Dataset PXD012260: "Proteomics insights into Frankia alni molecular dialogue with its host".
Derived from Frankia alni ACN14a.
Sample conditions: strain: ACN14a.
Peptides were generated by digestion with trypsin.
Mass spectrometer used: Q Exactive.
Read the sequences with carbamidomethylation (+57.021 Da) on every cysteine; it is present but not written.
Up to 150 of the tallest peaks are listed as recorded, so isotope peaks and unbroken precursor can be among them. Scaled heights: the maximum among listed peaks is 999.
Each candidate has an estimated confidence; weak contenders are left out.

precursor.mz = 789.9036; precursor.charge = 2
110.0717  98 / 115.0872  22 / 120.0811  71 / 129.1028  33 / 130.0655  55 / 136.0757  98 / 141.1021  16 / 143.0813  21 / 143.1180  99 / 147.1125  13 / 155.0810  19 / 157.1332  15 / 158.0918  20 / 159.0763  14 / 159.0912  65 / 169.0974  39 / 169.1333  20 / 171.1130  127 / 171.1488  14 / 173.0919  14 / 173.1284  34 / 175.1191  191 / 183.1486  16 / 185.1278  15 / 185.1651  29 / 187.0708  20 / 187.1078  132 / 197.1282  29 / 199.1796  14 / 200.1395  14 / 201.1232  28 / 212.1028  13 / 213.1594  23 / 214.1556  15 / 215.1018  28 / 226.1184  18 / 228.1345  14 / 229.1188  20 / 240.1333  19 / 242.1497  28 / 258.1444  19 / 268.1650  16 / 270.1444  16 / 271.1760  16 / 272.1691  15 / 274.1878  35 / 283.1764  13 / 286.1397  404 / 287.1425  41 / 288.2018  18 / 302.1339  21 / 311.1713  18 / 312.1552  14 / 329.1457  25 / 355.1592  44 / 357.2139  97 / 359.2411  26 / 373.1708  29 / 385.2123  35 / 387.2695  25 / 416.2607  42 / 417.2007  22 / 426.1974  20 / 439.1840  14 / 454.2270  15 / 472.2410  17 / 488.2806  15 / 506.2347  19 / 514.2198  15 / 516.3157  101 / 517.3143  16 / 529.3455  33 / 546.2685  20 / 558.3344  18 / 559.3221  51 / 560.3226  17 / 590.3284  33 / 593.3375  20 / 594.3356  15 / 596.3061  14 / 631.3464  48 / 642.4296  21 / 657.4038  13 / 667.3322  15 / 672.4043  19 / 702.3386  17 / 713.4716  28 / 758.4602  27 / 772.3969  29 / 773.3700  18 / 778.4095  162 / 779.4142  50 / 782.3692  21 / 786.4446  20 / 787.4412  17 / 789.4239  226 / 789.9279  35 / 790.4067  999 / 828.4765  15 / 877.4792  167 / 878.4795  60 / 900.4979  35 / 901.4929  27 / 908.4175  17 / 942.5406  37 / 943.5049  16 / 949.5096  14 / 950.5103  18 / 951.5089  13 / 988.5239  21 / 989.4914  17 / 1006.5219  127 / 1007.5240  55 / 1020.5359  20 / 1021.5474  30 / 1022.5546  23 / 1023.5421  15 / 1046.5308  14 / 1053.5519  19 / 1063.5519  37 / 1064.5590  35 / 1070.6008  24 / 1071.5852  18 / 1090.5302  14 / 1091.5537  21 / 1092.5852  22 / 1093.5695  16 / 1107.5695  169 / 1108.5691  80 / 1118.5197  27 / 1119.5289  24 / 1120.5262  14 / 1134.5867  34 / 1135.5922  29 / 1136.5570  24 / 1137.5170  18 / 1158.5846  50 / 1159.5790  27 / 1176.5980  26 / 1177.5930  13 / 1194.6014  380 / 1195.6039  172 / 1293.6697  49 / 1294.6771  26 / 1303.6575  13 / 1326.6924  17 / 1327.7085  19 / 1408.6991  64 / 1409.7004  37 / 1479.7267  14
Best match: VADVSTEVFDEIVR
Posterior probability: 0.99
PTMs: none
Molecular formula: C69H111N17O25
Theoretical neutral mass: 1577.7937 Da
Explained intensity: 49%
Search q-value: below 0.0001
Source protein: Oxidoreductase, short-chain dehydrogenase/reductase (FRAAL4026, Q0RIK0)
Location: 108-121
Organism: Frankia alni
Neutral mass: 1577.793 Da
Order taken from the database: none
Peak labels: [(120.0811, "imm(F)"), (143.1180, "a2+"), (158.0918, "y1-NH3+"), (159.0763, "int AD-CO"), (169.0974, "int VS-H2O"), (171.1130, "b2+"), (175.1191, "y1+"), (185.1651, "int IV-CO"), (187.0708, "int AD"), (187.1078, "int VS"), (201.1232, "int EV-CO"), (213.1594, "int IV"), (215.1018, "int DV"), (229.1188, "int EV"), (258.1444, "a3+"), (274.1878, "y2+"), (286.1397, "b3+"), (287.1425, "b3+ M+1"), (302.1339, "int DVS"), (357.2139, "a4+"), (373.1708, "int ADVS"), (385.2123, "b4+"), (387.2695, "y3+"), (417.2007, "int VSTE"), (454.2270, "b5-H2O+"), (472.2410, "b5+"), (516.3157, "y4+"), (517.3143, "y4+ M+1"), (631.3464, "y5+"), (702.3386, "b7+"), (778.4095, "y6+"), (779.4142, "y6+ M+1"), (877.4792, "y7+"), (878.4795, "y7+ M+1"), (989.4914, "y8-NH3+"), (1006.5219, "y8+"), (1007.5240, "y8+ M+1"), (1107.5695, "y9+"), (1108.5691, "y9+ M+1"), (1176.5980, "y10-H2O+"), (1177.5930, "y10-H2O+ M+1"), (1194.6014, "y10+"), (1195.6039, "y10+ M+1"), (1293.6697, "y11+"), (1294.6771, "y11+ M+1"), (1408.6991, "y12+"), (1409.7004, "y12+ M+1"), (1479.7267, "y13+")]